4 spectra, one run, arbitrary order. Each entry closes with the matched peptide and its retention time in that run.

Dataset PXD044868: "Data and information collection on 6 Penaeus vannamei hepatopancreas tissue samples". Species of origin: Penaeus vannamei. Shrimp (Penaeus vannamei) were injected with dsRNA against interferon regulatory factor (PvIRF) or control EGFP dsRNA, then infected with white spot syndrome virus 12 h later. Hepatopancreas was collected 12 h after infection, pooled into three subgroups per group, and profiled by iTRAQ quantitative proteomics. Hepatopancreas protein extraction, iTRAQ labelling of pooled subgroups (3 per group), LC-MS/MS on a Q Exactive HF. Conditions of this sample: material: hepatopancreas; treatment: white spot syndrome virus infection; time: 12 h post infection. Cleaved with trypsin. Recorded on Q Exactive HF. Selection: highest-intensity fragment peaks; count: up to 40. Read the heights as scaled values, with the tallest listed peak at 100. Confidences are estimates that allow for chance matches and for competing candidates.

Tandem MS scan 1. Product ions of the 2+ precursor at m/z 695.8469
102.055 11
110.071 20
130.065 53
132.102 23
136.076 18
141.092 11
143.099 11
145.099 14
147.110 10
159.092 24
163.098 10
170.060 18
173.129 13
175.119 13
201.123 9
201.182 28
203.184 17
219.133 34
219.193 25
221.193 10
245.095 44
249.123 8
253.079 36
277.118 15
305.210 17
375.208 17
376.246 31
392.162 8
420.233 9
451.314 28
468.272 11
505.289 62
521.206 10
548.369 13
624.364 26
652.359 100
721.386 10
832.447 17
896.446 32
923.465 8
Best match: [iTRAQ8plex]-AEFPM[Oxidation]FESL
Estimated probability: 0.95
Labelled peaks: 132.10 is y1 +L, 219.13 is y2 +S, 376.25 is b1 +[iTRAQ8plex]-A, 505.29 is b2 +E, 652.36 is b3 +F, 896.45 is b5 +PM[Oxidation], 201.12 is y2-H2O, 832.45 is b5-CH4SO, 624.36 is a3, 392.16 is internal FPM[Oxidation], 521.21 is internal EFPM[Oxidation], 102.06 is immonium E, 305.21 is tag ion
Retention time: 53.1 min

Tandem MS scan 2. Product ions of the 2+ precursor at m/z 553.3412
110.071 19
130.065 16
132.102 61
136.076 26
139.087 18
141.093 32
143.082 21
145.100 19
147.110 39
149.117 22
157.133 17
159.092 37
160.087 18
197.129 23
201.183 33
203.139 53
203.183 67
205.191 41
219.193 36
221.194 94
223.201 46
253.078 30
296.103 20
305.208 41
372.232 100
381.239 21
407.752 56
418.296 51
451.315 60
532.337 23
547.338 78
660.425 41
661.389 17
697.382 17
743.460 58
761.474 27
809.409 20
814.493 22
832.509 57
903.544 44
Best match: [iTRAQ8plex]-LELTAAAI
Estimated probability: 0.99
Labelled peaks: 132.10 is y1 +I, 203.14 is y2 +A, 418.30 is b1 +[iTRAQ8plex]-L, 547.34 is b2 +E, 660.43 is b3 +L, 761.47 is b4 +T, 832.51 is b5 +A, 903.54 is b6 +A, 743.46 is b4-H2O, 814.49 is b5-H2O
Retention time: 52.0 min

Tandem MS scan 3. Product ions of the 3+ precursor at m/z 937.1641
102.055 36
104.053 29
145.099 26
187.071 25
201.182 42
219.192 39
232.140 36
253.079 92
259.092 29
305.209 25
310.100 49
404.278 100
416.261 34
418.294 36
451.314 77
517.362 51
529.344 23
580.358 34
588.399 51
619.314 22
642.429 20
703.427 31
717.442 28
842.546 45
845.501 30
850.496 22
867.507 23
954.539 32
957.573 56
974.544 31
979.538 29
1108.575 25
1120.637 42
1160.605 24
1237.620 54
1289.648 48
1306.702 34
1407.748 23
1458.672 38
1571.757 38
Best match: [iTRAQ8plex]-VIAEQEGEEITGEYN[Deamidated]TVIIAIGR
Estimated probability: 0.99
Labelled peaks: 232.14 is y2 +GR, 416.26 is y4 +AI, 529.34 is y5 +I, 642.43 is y6 +I, 842.55 is y8 +TV, 957.57 is y9 +N[Deamidated], 1120.64 is y10 +Y, 1306.70 is y12 +GE, 1407.75 is y13 +T, 404.28 is b1 +[iTRAQ8plex]-V, 517.36 is b2 +I, 588.40 is b3 +A, 717.44 is b4 +E, 845.50 is b5 +Q, 974.54 is b6 +E, 1160.61 is b8 +GE, 1289.65 is b9 +E, 187.07 is internal EG, 259.09 is internal EE, 102.06 is immonium E
Retention time: 52.1 min

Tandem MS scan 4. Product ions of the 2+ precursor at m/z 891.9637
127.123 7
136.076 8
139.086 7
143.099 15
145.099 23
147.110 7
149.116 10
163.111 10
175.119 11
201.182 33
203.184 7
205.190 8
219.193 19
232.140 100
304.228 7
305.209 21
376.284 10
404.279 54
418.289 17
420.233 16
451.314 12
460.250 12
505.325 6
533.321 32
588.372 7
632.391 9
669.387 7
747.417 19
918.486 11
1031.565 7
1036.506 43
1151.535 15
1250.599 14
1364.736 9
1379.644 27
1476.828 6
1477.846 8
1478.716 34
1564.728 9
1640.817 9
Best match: [iTRAQ8plex]-VEVDGNLYELDGR
Estimated probability: 0.99
Labelled peaks: 175.12 is y1 +R, 232.14 is y2 +G, 460.25 is y4 +LD, 1036.51 is y9, 1151.54 is y10 +D, 1250.60 is y11 +V, 1379.64 is y12 +E, 404.28 is b1 +[iTRAQ8plex]-V, 533.32 is b2 +E, 632.39 is b3 +V, 747.42 is b4 +D, 918.49 is b6 +GN, 1031.57 is b7 +L, 376.28 is a1, 505.33 is a2, 136.08 is immonium Y
Retention time: 41.9 min